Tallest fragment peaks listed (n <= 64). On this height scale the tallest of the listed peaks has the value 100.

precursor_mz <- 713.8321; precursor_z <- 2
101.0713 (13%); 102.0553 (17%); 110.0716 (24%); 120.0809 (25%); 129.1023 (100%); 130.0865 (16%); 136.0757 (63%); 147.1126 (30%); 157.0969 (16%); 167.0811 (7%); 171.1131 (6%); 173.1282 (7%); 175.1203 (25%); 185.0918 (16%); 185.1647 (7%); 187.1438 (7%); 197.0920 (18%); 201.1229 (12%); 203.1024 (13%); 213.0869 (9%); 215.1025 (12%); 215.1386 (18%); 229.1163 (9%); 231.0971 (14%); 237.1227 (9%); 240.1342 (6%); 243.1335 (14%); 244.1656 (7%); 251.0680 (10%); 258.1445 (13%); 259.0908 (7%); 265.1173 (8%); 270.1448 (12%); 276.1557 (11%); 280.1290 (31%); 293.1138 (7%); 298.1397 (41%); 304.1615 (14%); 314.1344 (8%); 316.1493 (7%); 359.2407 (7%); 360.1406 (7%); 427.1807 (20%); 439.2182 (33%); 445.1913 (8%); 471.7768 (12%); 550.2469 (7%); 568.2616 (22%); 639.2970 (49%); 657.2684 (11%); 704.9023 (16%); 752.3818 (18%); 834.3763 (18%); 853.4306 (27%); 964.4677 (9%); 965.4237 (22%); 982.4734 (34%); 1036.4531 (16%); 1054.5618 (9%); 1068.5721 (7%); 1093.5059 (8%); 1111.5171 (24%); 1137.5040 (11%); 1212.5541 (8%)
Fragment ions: 147.1126 -> y1 | 276.1557 -> y2 | 439.2182 -> y3 | 568.2616 -> y4 | 639.2970 -> y5 | 752.3818 -> y6 | 853.4306 -> y7 | 982.4734 -> y8 | 1111.5171 -> y9 | 1212.5541 -> y10 | 215.1025 -> b2 | 316.1493 -> b3 | 445.1913 -> b4 | 129.1023 -> y1-18 | 130.0865 -> y1-17 | 258.1445 -> y2-18 | 550.2469 -> y4-18 | 964.4677 -> y8-18 | 1093.5059 -> y9-18 | 197.0920 -> b2-18 | 298.1397 -> b3-18 | 427.1807 -> b4-18 | 657.2684 -> b6-18 | 185.0918 -> int. TT-18 | 187.1438 -> int. TL-28 | 203.1024 -> int. TT | 213.0869 -> int. TE-18 | 215.1386 -> int. TL | 231.0971 -> int. TE | 259.0908 -> int. EE | 265.1173 -> int. EY-28 | 293.1138 -> int. EY | 360.1406 -> int. TEE | 102.0553 -> imm E | 136.0757 -> imm Y
Peptide: [Acetyl]-ATTEETLAEYEK - high
Elemental formula: C61H95N13O26
Calculated mass: 1425.6511 Da
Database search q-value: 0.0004
Measured neutral mass: 1425.650 Da
Residues the ladder does not order: A1-T2

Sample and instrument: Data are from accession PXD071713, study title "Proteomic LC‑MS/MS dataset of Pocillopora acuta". Material from Pocillopora acuta was analysed. The study asks which coral proteins change at the onset of metamorphosis, from swimming planula to the metamorphosis-committed settler (stage 4). Pools of larvae from distinct brooding Pocillopora acuta parent colonies were sampled at both stages to consider maternal carry-over effects. Sample conditions: material: whole larvae (pool of 10); time: planula larva. The sample was digested using trypsin. Peptides were fragmented with HCD and the spectra were recorded on Q Exactive HF.